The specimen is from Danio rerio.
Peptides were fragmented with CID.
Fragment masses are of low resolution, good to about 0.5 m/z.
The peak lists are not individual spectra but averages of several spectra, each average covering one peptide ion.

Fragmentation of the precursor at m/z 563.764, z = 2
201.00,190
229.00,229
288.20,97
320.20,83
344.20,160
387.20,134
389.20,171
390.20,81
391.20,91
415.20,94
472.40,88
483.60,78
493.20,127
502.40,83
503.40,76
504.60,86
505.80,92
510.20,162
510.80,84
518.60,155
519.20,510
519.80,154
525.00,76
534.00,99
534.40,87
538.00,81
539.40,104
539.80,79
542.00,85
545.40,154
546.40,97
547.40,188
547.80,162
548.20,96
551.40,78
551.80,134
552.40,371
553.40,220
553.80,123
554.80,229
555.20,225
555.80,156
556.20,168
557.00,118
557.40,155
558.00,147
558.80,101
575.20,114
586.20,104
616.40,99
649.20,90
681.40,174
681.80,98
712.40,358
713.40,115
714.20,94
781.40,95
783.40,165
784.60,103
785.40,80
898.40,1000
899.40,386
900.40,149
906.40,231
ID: VEDAC[Carbamidomethyl]YTLR (confident)
PTMs: carbamidomethylation on C5; Monoisotopic mass: 1125.5125 Da; Explained intensity: 36%; Backbone bonds with an ion: 6 of 8; Stretches of unproven order: V1-E2, L8-R9
Explained peaks:
898.40: y7
899.40: y7 M+1
552.40: y4
712.40: y5
229.00: b2
554.80: prec-H2O^2+
389.20: y3
783.40: y6
344.20: b3
713.40: y5 M+1
575.20: b5
784.60: y6 M+1
288.20: y2
415.20: b4